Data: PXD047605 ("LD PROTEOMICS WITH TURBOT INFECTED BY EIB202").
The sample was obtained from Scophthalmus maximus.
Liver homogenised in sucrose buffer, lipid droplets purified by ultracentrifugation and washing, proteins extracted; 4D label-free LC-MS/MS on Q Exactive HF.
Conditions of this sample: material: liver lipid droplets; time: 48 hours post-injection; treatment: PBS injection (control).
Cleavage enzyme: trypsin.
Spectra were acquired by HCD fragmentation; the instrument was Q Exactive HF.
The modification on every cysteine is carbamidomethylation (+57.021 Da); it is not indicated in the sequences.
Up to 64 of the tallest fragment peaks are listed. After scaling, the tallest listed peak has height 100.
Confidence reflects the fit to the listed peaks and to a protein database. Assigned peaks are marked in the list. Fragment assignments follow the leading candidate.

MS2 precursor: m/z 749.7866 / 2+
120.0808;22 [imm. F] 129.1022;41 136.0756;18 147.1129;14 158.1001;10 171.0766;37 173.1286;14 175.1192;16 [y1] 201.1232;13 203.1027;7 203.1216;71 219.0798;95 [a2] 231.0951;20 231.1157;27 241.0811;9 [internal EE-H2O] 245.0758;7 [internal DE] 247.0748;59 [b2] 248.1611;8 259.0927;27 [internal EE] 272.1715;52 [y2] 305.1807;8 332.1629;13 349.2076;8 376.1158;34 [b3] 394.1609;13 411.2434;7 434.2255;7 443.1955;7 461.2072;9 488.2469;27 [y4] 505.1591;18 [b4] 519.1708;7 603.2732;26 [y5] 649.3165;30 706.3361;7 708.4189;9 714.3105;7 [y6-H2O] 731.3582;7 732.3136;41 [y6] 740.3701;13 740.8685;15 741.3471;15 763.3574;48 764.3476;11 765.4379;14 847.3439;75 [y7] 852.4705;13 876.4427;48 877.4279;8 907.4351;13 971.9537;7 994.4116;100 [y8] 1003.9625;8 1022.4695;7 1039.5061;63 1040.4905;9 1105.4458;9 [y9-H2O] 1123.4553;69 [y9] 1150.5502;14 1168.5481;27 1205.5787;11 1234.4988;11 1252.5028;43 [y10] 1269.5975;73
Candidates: {"DMEEFDEDSEPR": "99%"}
Modified residues: none
Molecular formula: C60H87N15O28S
Theoretical neutral mass: 1497.5566 Da
Matched intensity: 47%
Backbone bonds with an ion: 9 of 11
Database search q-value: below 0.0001
Observed mass: 1497.559 Da
Another precursor seems to contribute: MVTEYLNSQESAK, 2+, precursor 750.36. Ions: y1 147.1129, b2 231.1157, y3 305.1807, b3 332.1629, y4 434.2255, b4 461.2072, y6 649.3165, y7 763.3574, y8 876.4427, y9 1039.5061, y10 1168.5481, y11 1269.5975